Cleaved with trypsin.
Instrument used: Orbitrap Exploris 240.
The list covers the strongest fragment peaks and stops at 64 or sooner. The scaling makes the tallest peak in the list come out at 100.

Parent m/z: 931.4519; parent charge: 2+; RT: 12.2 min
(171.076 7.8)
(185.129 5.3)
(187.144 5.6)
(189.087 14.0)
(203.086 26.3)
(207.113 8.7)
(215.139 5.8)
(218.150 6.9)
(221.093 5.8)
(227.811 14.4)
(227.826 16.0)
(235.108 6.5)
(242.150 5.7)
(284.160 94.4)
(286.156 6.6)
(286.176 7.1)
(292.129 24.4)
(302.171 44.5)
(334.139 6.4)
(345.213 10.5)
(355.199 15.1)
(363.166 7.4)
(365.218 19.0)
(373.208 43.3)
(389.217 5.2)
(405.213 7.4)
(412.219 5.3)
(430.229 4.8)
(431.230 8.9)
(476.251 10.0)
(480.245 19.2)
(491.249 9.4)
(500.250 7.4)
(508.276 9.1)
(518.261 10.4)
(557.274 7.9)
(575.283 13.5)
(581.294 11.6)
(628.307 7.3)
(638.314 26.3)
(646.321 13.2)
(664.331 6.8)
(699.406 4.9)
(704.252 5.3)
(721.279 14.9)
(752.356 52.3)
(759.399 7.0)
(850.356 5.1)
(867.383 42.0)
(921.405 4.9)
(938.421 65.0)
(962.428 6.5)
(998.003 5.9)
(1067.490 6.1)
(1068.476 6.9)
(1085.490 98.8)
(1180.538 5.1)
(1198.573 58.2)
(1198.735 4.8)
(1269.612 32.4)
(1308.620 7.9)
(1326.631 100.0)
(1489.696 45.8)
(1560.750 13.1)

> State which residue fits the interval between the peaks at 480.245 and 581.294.
It works out to 101.049, which fits threonine (T) (residue mass 101.048).

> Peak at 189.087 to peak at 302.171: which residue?
The match is leucine or isoleucine (L/I): gap 113.084, residue mass 113.084.

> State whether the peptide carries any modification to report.
Nope.

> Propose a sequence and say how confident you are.
* STLAYGALFADNGTDFAK - 99%

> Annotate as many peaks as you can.
171.076 = b2-H2O, 185.129 = internal LA, 187.144 = internal TL-CO, 189.087 = b2, 207.113 = internal AY-CO, 215.139 = internal TL, 218.150 = y2, 221.093 = internal YG, 235.108 = internal AY, 242.150 = internal GAL, 284.160 = b3-H2O, 286.176 = internal TLA, 292.129 = internal AYG, 302.171 = b3, 334.139 = internal FAD, 345.213 = a4, 355.199 = b4-H2O, 363.166 = internal AYGA, 365.218 = y3, 373.208 = b4, 389.217 = internal GALF, 405.213 = internal LAYG, 480.245 = y4, 518.261 = b5-H2O, 575.283 = b6-H2O, 581.294 = y5, 638.314 = y6, 646.321 = b7-H2O, 664.331 = b7, 752.356 = y7, 759.399 = b8-H2O, 850.356 = y8-NH3, 867.383 = y8, 938.421 = y9, 1085.490 = y10, 1198.573 = y11, 1269.612 = y12, 1308.620 = y13-H2O, 1326.631 = y13, 1489.696 = y14

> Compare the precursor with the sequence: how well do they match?
A theoretical m/z of 931.4520 puts the error at -0.1 ppm.

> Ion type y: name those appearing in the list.
y2, y3, y4, y5, y6, y7, y8, y9, y10, y11, y12, y13 and y14.

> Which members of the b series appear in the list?
b2, b3, b4 and b7.

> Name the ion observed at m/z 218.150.
m/z 218.150 is identified as y2, representing the last 2 residues (AK), charge 1+.